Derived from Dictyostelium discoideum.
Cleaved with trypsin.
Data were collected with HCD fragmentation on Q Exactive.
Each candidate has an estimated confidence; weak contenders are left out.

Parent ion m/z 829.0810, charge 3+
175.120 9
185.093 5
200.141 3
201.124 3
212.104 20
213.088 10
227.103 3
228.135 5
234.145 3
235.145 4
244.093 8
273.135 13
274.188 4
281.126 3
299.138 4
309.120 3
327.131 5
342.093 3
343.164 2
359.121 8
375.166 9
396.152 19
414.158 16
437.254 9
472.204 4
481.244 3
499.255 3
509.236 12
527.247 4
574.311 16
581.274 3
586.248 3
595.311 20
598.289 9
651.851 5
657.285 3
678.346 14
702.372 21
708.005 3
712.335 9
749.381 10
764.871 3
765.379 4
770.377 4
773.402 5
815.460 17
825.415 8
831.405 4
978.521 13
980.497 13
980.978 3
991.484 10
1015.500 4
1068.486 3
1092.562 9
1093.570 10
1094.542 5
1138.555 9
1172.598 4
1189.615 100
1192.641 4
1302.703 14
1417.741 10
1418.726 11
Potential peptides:
  DPNSLANLDQDLPNYLQHYVR, probability 0.99
PTMs: none | Chemical formula: C109H165N31O36 | Calculated monoisotopic mass: 2484.2034 Da | Share of listed intensity explained: 72% | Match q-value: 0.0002
Assigned peaks: 175.12: y1 | 185.09: a2 | 200.14: internal NL-CO | 201.12: internal SL | 212.10: internal PN | 213.09: b2 | 228.14: internal NL | 244.09: internal DQ | 274.19: y2 | 299.14: a3 | 309.12: b3-H2O | 327.13: b3 | 343.16: internal NLD | 359.12: internal DQD | 375.17: internal PNY | 396.15: b4-H2O | 437.25: y3 | 472.20: internal LDQD | 499.26: a5 | 509.24: b5-H2O | 527.25: b5 | 574.31: y4 | 595.31: y9 2+ | 598.29: b6 | 651.85: y10 2+ | 702.37: y5 | 712.34: b7 | 773.40: y12 2+ | 815.46: y6 | 825.42: b8 | 978.52: y7 | 1092.56: y8 | 1093.57: y8 13C | 1172.60: y9-NH3 | 1189.62: y9 | 1302.70: y10 | 1417.74: y11